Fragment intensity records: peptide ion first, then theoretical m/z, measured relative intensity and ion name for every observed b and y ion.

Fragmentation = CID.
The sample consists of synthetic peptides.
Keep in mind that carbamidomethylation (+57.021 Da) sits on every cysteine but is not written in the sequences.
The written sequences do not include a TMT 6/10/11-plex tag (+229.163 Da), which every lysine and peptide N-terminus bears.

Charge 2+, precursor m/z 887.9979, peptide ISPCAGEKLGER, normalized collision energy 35
343.254 42 b1+
361.183 5 y3+
430.286 51 b2+
474.267 9 y4+
509.298 1 y7++
527.339 2 b3+
544.817 2 y8++
624.832 4 y9++
651.368 11 b8++
673.358 37 y10++
687.370 12 b4+
707.910 16 b9++
716.874 63 y11++
736.421 7 b10++
758.407 11 b5+
800.942 48 b11++
815.428 9 b6+
831.525 63 y5+
944.471 42 b7+
960.568 5 y6+
1017.589 22 y7+
1088.626 19 y8+
1248.657 7 y9+
1301.729 7 b8+
1345.710 100 y10+
1414.813 14 b9+
1432.742 93 y11+
1471.834 2 b10+
1600.877 40 b11+

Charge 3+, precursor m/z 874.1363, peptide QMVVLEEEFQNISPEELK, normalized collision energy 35
376.276 9 y1+
422.753 2 y5++
466.269 3 y6++
489.360 5 y2+
588.338 2 b3+
618.402 2 y3+
643.861 1 y9++
687.406 3 b4+
717.396 1 y10++
747.445 1 y4+
781.917 1 y11++
800.490 4 b5+
844.498 20 y5+
846.438 100 y12++
910.959 1 y13++
929.533 4 b6+
931.530 37 y6+
1044.614 3 y7+
1058.575 2 b7+
1066.570 2 y16++
1132.090 1 y17++
1158.657 2 y8+
1187.618 4 b8+
1334.686 2 b9+
1462.745 1 b10+
1689.872 2 b12+
1691.869 1 y12+
1776.904 1 b13+

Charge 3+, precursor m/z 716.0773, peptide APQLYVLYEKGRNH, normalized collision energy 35
301.207 19 b1+
420.754 11 y5++
483.242 3 y4+
485.275 2 y6++
526.319 8 b3+
566.807 5 y7++
623.349 6 y8++
639.403 21 b4+
672.883 5 y9++
754.415 5 y10++
802.466 19 b5+
810.957 6 y11++
832.495 16 b10++
840.500 6 y5+
861.006 3 b11++
874.986 2 y12++
901.534 15 b6+
923.512 100 y13++
939.056 8 b12++
969.543 6 y6+
996.078 73 b13++
1014.619 10 b7+
1132.606 6 y7+
1177.682 2 b8+
1245.690 3 y8+
1306.724 6 b9+
1344.759 2 y9+

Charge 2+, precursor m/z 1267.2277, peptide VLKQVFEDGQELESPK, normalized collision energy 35
376.276 10 y1+
442.323 2 b2+
473.328 46 y2+
560.361 21 y3+
689.403 7 y4+
709.426 3 b8++
799.581 12 b3+
801.966 3 b10++
802.487 13 y5+
803.912 3 y12++
866.488 5 b11++
923.030 4 b12++
927.639 12 b4+
931.530 5 y6+
987.551 4 b13++
1026.708 17 b5+
1031.067 7 b14++
1046.570 8 y14++
1059.588 1 y7+
1079.593 2 b15++
1103.112 17 y15++
1116.610 88 y8+
1173.776 14 b6+
1231.637 23 y9+
1302.819 20 b7+
1360.679 7 y10+
1417.846 100 b8+
1474.867 5 b9+
1507.748 14 y11+
1602.926 9 b10+
1606.816 8 y12+
1731.968 16 b11+
1734.875 8 y13+
1845.052 14 b12+
1974.095 37 b13+